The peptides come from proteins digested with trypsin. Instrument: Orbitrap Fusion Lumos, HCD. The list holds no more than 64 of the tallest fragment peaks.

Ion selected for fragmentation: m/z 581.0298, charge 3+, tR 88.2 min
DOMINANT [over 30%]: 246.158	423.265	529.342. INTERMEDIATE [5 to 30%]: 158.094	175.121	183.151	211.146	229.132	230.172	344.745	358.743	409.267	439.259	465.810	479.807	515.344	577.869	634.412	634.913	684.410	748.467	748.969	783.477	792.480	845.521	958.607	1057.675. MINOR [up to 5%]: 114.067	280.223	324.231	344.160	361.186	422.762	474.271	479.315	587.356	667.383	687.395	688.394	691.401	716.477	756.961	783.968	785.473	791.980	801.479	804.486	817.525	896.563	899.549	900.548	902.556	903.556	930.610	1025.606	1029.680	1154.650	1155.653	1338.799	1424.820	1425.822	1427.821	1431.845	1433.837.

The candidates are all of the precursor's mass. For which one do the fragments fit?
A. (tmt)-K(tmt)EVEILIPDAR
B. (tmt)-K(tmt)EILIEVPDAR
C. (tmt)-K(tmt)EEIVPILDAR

Answer: C
Matched b and y ions per candidate: 12 for A, 9 for B and 21 for C.

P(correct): 99%
Fragment matches:
mz,ion
246.16,y2
423.27,b3++
529.34,b5++
479.81,b4++
684.41,y6
175.12,y1
845.52,b3
183.15,int. PI-CO
958.61,b4
230.17,intact tag
1057.68,b5
439.26,int. EIVP
211.15,int. PI
634.91,b7++ iso1
229.13,y2-NH3
577.87,b6++
158.09,y1-NH3
358.74,b2++
783.48,y7
634.41,b7++
748.47,b9++
930.61,a4
896.56,y8
1155.65,y10 iso1
587.36,y5
1154.65,y10
474.27,y4
1025.61,y9
817.53,a3
1029.68,a5
324.23,int. PIL
716.48,b2
667.38,y6-NH3
344.16,y3-NH3
361.19,y3